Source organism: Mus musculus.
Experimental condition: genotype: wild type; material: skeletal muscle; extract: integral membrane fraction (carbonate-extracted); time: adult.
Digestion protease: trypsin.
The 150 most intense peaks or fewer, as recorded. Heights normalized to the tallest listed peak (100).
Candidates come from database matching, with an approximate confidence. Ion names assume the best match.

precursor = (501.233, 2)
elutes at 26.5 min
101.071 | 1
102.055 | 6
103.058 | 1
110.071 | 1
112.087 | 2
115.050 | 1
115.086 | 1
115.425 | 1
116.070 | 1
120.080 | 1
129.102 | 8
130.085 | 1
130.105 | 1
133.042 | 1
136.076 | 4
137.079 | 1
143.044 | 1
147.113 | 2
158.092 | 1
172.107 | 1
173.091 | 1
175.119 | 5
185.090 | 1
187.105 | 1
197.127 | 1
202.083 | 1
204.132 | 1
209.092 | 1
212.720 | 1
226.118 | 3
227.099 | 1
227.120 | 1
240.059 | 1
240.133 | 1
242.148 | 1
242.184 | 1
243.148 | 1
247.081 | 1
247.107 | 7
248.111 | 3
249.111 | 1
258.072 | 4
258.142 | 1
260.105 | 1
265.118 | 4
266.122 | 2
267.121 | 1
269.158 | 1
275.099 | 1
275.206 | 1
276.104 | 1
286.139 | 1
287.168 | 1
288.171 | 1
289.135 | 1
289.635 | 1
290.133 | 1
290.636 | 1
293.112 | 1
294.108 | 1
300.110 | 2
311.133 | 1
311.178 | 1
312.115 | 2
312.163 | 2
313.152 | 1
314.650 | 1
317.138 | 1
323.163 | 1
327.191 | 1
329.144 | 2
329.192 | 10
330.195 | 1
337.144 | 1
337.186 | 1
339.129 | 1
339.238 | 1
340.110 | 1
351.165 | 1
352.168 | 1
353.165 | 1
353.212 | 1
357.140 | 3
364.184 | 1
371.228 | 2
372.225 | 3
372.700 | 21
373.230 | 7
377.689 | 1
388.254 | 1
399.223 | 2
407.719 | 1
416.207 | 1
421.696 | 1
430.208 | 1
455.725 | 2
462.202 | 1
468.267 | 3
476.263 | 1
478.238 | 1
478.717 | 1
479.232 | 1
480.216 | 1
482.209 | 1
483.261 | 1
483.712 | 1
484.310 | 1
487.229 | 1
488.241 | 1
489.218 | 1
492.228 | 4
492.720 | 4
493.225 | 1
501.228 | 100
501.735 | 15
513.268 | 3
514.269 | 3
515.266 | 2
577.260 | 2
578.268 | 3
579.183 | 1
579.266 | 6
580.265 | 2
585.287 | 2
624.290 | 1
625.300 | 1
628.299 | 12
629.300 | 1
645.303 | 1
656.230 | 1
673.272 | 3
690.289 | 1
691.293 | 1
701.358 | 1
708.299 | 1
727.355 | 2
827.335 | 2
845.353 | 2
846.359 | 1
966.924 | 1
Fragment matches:
m/z 501.228: precursor++
m/z 372.700: y6++
m/z 628.299: y5-NH3
m/z 329.192: y3
m/z 175.119: y1
m/z 492.720: precursor-NH3++
m/z 258.072: b2
m/z 492.228: precursor-H2O++
m/z 673.272: b5
m/z 468.267: y4-NH3
m/z 357.140: b3
m/z 112.087: immonium R-NH3
m/z 827.335: b7
m/z 312.163: y3-NH3
m/z 727.355: y6-NH3
m/z 329.144: a3
m/z 421.696: y7-NH3++
m/z 143.044: b1
m/z 323.163: y5++
m/z 240.059: b2-H2O
m/z 314.650: y5-NH3++
m/z 364.184: y6-NH3++
m/z 416.207: internal VC(cam)R
m/z 339.129: b3-H2O
m/z 158.092: y1-NH3
m/z 133.042: immonium C(cam)
m/z 243.148: y4++
m/z 629.300: y5-NH3 13C
m/z 115.050: a1
m/z 337.144: b5++
m/z 260.105: internal VC(cam)
m/z 340.110: b3-NH3
m/z 493.225: precursor-NH3++ 13C
m/z 330.195: y3 13C
m/z 430.208: y7++
m/z 317.138: internal C(cam)R
Ranking: {"(fo)-NDVC(cam)RPGR": "highly likely"}
Elemental formula: C38H64N16O14S
Calculated monoisotopic mass: 1000.4509 Da
Bond coverage: 6 of 7
From protein: Sodium/potassium-transporting ATPase subunit beta-2 (Atp1b2, P14231)
Position in protein: 126-133
Observed mass: 1000.451 Da
Order not shown by the fragments: P6-G7